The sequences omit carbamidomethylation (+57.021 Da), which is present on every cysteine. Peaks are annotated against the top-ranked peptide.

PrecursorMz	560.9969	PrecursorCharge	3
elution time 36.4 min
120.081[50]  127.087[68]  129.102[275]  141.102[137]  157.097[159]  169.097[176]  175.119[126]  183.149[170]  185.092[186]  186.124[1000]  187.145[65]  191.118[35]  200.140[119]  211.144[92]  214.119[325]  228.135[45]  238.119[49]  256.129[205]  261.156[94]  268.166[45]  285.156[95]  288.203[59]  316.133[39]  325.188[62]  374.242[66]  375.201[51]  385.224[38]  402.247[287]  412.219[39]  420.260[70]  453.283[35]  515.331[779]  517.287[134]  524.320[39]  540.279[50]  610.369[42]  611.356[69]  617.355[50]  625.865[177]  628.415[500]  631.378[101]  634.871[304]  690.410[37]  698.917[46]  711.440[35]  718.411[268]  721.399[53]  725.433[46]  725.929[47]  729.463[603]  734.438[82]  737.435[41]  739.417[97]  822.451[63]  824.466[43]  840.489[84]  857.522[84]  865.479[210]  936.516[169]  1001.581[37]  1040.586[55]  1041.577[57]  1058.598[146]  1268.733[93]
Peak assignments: 175.119: y1+ +R; 288.203: y2+ +I; 402.247: y3+ +N; 515.331: y4+ +L; 628.415: y5+ +L; 729.463: y6+ +T; 857.522: y7+ +Q; 1001.581: y9+ +GS; 1058.598: y10+ +G; 1268.733: y12+ +PL; 634.871: y12++; 698.917: y13++ +K; 734.438: y14++ +A; 214.119: b2+ +NV; 285.156: b3+ +A; 737.435: b8+; 824.466: b9+ +S; 385.224: y3-NH3+; 840.489: y7-NH3+; 420.260: y7-H2O++; 1040.586: y10-H2O+; 1041.577: y10-NH3+; 625.865: y12-H2O++; 690.410: y13-NH3++; 725.433: y14-H2O++; 725.929: y14-NH3++; 186.124: a2+; 183.149: internal PL-CO; 200.140: internal AK; 211.144: internal PL; 228.135: internal LN; 268.166: internal PLG; 325.188: internal PLGG; 412.219: internal PLGGS; 540.279: internal PLGGSQ
Sequence: NVAKPLGGSQTLLNIR (prob. 0.99)
Calculated mass: 1679.9683 Da | Precursor mass error: +0.4 ppm | Intensity explained: 66% | Backbone bonds with an ion: 13 of 15 | Precursor neutral mass: 1679.969 Da | Order not fixed by the main ion series: N1-V2, P5-L6

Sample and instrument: Sample details: run type: standard. Dissociation method: HCD. Origin: chemical peptide synthesis.